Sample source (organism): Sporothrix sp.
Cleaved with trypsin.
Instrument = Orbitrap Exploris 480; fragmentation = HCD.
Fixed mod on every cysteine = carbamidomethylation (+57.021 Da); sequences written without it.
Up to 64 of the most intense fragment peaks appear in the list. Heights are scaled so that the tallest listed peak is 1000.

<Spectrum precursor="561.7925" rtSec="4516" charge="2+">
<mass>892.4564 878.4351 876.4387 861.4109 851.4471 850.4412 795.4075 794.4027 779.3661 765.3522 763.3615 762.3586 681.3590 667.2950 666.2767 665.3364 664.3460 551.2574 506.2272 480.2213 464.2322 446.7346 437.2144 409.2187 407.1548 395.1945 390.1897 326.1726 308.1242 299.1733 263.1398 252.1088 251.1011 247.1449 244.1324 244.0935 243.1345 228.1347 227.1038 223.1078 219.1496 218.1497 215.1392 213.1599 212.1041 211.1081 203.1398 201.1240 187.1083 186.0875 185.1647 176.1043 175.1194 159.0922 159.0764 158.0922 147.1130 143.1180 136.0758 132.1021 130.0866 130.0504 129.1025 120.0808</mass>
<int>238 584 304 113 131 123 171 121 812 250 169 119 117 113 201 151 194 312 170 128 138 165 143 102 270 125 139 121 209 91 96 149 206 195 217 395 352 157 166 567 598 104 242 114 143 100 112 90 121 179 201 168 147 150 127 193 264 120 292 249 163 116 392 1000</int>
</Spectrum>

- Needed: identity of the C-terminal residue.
  Lysine, i.e. K.

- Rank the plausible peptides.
  FVINNAWMK (prob. 0.95)

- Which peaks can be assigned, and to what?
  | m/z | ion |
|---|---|
| 147.1130 | y1 |
| 464.2322 | y3 |
| 763.3615 | y6 |
| 876.4387 | y7 |
| 247.1449 | b2 |
| 129.1025 | y1-H2O |
| 130.0866 | y1-NH3 |
| 219.1496 | a2 |
| 120.0808 | immonium F |
| 159.0922 | immonium W |